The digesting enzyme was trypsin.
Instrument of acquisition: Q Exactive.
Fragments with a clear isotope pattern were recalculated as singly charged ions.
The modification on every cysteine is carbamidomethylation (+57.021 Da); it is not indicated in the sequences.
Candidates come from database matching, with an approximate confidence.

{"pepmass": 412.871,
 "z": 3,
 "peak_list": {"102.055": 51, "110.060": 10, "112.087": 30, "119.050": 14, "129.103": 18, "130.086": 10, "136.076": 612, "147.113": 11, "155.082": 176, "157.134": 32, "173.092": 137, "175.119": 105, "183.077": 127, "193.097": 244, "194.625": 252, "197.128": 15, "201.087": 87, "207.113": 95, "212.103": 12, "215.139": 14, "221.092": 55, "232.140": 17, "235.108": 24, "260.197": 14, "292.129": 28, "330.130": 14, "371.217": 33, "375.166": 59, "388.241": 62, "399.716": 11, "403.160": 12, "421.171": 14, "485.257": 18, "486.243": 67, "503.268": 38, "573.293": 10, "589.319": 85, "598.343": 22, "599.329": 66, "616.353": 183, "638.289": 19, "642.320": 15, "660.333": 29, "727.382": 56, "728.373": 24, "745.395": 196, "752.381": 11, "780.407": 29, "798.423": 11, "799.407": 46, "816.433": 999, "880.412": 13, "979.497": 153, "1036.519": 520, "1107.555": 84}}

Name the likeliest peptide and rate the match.
  EAGYAEIDGRR, 99%

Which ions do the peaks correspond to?
y1 at 175.12; y3 at 388.24; y3^2 at 194.63; y4 at 503.27; y5 at 616.35; y6 at 745.40; y7 at 816.43; y8 at 979.50; y9 at 1036.52; y10 at 1107.56; b2 at 201.09; b4 at 421.17; y3-NH3 at 371.22; y4-H2O at 485.26; y4-NH3 at 486.24; y5-H2O at 598.34; y5-NH3 at 599.33; y6-H2O at 727.38; y6-NH3 at 728.37; y7-H2O at 798.42; y7-NH3 at 799.41; y7-H2O^2 at 399.72; b2-H2O at 183.08; b4-H2O at 403.16; a1 at 102.06; a2 at 173.09; int(GY-CO) at 193.10; int(YA-CO) at 207.11; int(GY) at 221.09; int(YA) at 235.11; int(AGY) at 292.13; imm R-NH3 at 112.09; imm Y at 136.08

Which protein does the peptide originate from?
RNA-binding protein, putative (Tb09.211.0560, Q38EA2), residues 139 to 149.

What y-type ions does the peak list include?
y1, y3, y4, y5, y6, y7, y8, y9 and y10.

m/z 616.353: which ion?
For m/z 616.353, the assignment is y5: the last 5 residues (IDGRR), charge 1+.